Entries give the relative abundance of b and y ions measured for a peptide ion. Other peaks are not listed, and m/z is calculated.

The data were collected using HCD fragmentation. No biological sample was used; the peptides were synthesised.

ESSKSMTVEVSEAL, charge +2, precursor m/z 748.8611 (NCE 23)
```text
{132.10, 24} [y1]
{203.14, 94} [y2]
{217.08, 51} [b2]
{332.18, 19} [y3]
{419.21, 43} [y4]
{490.22, 50} [b9++]
{518.28, 24} [y5]
{539.76, 78} [b10++]
{583.27, 44} [b11++]
{640.82, 5} [y12++]
{647.32, 35} [y6]
{647.80, 39} [b12++]
{650.28, 11} [b6]
{683.31, 58} [b13++]
{746.39, 6} [y7]
{751.33, 20} [b7]
{850.40, 76} [b8]
{978.48, 5} [y9]
{979.44, 93} [b9]
{1078.51, 100} [b10]
{1165.54, 23} [b11]
{1294.58, 38} [b12]
{1365.62, 9} [b13]
```

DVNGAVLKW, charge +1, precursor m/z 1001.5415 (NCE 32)
```text
{205.10, 4} [y1]
{215.10, 5} [b2]
{329.15, 7} [b3]
{333.19, 42} [y2]
{386.17, 31} [b4]
{446.28, 25} [y3]
{457.20, 100} [b5]
{545.34, 10} [y4]
{556.27, 40} [b6]
{669.36, 9} [b7]
{673.40, 5} [y6]
{787.45, 5} [y7]
```

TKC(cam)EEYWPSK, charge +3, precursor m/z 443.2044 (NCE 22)
```text
{147.11, 7} [y1]
{166.10, 8} [y3++]
{230.15, 4} [b2]
{234.14, 7} [y2]
{259.14, 9} [y4++]
{260.12, 2} [b4++]
{324.64, 15} [b5++]
{331.20, 100} [y3]
{340.67, 8} [y5++]
{390.18, 1} [b3]
{406.17, 8} [b6++]
{499.21, 15} [b7++]
{517.28, 39} [y4]
{519.22, 6} [b4]
{549.73, 6} [y8++]
{613.78, 10} [y9++]
{648.27, 18} [b5]
{680.34, 21} [y5]
{809.38, 2} [y6]
{811.33, 36} [b6]
{997.41, 4} [b7]
```

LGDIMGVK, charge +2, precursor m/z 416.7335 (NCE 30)
```text
{147.11, 9} [y1]
{171.11, 12} [b2]
{246.18, 5} [y2]
{286.14, 16} [b3]
{303.20, 20} [y3]
{399.22, 1} [b4]
{434.24, 20} [y4]
{547.33, 20} [y5]
{662.35, 26} [y6]
{719.38, 100} [y7]
```